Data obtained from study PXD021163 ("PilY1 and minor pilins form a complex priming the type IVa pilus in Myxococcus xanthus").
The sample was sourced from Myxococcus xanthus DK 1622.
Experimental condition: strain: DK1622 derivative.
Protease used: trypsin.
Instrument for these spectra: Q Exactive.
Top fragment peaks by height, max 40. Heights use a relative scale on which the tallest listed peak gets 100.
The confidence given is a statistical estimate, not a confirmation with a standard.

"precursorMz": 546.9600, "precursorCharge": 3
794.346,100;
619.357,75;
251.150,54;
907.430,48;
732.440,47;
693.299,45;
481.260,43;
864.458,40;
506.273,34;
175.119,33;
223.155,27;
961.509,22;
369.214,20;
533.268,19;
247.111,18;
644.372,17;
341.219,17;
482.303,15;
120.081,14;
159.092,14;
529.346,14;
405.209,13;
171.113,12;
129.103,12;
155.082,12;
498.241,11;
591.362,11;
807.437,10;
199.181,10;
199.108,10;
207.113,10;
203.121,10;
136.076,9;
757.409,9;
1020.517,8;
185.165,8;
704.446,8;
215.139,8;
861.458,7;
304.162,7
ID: HLPTGIIITC[+57.0215]QTER
Assignment confidence: 99%
PTMs: carbamidomethylation on C10; Molecular formula: C70H119N21O22S; Calculated mass: 1637.8559 Da; Mass error: +1.4 ppm; Matched intensity: 64%; Bonds covered: 10 of 13; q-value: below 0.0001; From protein: Peptide chain release factor 2 (prfB, Q1D377); Protein positions: 263-276; Species: Myxococcus xanthus; Measured neutral mass: 1637.858 Da
Peak identities: 171.113 is internal GI, 175.119 is y1, 199.108 is internal PT, 215.139 is internal IT, 223.155 is a2, 251.150 is b2, 304.162 is y2, 369.214 is internal LPTG, 405.209 is y3, 506.273 is b5, 533.268 is y4, 591.362 is a6, 619.357 is b6, 693.299 is y5, 704.446 is a7, 732.440 is b7, 794.346 is y6, 907.430 is y7, 1020.517 is y8